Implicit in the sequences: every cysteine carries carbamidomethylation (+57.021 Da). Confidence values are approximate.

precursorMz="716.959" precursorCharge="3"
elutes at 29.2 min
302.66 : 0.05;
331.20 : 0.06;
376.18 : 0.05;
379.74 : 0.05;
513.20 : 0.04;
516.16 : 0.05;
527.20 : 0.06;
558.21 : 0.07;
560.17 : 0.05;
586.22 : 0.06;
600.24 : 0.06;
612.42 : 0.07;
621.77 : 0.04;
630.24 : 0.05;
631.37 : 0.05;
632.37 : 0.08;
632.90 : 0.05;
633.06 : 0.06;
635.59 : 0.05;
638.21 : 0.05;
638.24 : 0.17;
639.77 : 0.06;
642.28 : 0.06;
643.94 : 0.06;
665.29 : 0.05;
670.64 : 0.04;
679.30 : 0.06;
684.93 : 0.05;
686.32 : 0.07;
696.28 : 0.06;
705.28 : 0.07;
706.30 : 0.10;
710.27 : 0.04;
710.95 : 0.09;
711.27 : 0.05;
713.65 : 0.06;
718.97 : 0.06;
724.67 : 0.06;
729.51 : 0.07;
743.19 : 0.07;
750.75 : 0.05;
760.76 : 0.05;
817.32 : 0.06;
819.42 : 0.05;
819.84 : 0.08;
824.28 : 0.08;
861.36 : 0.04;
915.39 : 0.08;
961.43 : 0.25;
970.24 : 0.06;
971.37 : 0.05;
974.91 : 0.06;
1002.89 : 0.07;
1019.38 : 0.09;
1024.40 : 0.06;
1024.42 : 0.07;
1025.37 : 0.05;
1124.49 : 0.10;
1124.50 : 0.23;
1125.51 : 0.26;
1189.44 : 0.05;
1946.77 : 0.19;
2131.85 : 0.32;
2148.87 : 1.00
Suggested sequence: TTKT[Phospho]PEDGDYSY[Phospho]EIIEK, 0.85; alternatively TT[Phospho]KTPEDGDYSY[Phospho]EIIEK, 0.05
The doubt is over which residue is modified.
PTMs: phosphorylation on T4 and phosphorylation on Y12
Explained intensity: 42%
Source protein: Microtubule-associated protein 1B (MAP1B, P46821)
Organism: Homo sapiens
Order not shown by the fragments: T4-E6, D7-D9, I14-K17
Ion assignments (first sequence): b3 at 331.20 | b9²⁺ at 513.20 | b10-NH3²⁺ at 586.22 | y5 at 631.37 | b11²⁺ at 638.24 | y10-H2O²⁺ at 639.77 | y11²⁺ at 706.30 | precursor-H2O³⁺ at 710.95 | precursor-NH3³⁺ at 711.27 | b12-H2O²⁺ at 750.75 | b13²⁺ at 824.28 | y7 at 961.43 | y16²⁺ at 1024.42 | b9 at 1025.37 | y8 at 1124.49 | y15 at 1946.77 | precursor at 2148.87

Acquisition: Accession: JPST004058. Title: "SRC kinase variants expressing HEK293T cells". The sample originates from Homo sapiens. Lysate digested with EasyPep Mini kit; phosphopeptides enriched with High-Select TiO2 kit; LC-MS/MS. Experimental condition: strain: HEK293T; material: cell lysate; extract: TiO2 phosphopeptide enrichment. Protease: trypsin.